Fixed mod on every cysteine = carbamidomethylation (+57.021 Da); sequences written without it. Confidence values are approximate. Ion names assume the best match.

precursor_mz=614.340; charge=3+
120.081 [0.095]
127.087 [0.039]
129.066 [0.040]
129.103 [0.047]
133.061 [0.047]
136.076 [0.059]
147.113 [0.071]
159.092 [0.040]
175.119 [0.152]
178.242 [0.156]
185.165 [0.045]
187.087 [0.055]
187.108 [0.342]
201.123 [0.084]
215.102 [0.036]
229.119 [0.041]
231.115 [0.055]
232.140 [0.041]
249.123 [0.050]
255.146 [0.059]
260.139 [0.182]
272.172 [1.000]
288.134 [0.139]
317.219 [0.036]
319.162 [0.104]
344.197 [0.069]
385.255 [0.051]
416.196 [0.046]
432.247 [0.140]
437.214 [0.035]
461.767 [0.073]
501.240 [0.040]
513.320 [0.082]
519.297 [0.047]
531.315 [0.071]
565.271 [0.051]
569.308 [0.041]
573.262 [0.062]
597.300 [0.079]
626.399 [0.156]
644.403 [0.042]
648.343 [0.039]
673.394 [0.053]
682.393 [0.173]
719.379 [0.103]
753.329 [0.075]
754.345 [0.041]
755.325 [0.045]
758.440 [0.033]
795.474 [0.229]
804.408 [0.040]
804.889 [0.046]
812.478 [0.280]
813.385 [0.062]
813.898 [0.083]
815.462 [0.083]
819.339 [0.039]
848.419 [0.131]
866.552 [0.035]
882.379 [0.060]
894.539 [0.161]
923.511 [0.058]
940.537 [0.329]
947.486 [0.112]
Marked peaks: 147.11 is y1, 317.22 is y3, 519.30 is y5, 648.34 is y6, 719.38 is y7, 848.42 is y8, 947.49 is y9, 682.39 is b6, 795.47 is b7, 894.54 is b8, 129.10 is y1-H2O, 416.20 is y8-NH3++, 127.09 is b2-NH3++, 175.12 is b3-H2O++, 866.55 is a8
Proposed peptide: IRPVTDLVVEAEAMGLK
Estimated probability: 0.90
Mods: none
Formula: C81H141N21O25S
Calculated mass: 1840.0128 Da
Order taken from the database: I1-D6, A13-M14, G15-L16

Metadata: The analysed material came from Moorella thermoacetica ATCC 39073. The digesting enzyme was trypsin. Acquisition details: instrument Orbitrap Fusion Lumos, fragmentation HCD.